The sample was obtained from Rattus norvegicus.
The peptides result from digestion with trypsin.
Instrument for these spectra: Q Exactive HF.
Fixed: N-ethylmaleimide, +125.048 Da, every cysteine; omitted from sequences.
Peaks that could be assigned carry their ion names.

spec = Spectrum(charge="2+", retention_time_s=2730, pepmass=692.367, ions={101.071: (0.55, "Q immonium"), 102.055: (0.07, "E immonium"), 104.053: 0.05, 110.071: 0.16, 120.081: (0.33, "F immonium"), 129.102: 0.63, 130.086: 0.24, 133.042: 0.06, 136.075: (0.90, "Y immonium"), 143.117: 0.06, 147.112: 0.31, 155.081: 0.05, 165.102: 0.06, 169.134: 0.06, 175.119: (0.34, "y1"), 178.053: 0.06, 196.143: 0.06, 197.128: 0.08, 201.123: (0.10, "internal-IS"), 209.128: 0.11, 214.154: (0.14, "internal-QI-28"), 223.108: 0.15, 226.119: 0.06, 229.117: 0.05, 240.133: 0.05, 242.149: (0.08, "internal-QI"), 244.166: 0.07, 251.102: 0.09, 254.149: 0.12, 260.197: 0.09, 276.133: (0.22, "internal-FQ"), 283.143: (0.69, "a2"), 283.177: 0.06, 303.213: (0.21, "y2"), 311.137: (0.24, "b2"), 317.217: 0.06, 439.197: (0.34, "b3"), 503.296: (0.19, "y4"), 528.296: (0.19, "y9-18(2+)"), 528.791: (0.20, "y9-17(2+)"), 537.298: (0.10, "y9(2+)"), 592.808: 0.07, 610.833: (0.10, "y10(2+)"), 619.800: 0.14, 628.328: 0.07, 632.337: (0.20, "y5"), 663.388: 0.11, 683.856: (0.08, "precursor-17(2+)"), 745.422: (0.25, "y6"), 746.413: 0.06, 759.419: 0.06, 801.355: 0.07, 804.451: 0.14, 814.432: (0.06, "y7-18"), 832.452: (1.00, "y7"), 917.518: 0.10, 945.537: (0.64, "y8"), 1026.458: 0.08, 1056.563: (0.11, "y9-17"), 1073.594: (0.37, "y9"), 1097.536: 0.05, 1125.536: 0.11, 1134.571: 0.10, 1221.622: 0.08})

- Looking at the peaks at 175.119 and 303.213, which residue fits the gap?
  A gap of 128.094 fits lysine (K), residue mass 128.095.

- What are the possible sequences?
  YFQISLEAEKR (0.99)

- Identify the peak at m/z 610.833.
  The ion observed at m/z 610.833 is y10(2+). It represents the last 10 residues (FQISLEAEKR), charge 2+.

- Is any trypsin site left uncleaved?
  1 missed, following K10.

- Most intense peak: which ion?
  m/z 832.452 represents y7, namely the last 7 residues (SLEAEKR), charge 1+.

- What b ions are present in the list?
  b2 and b3.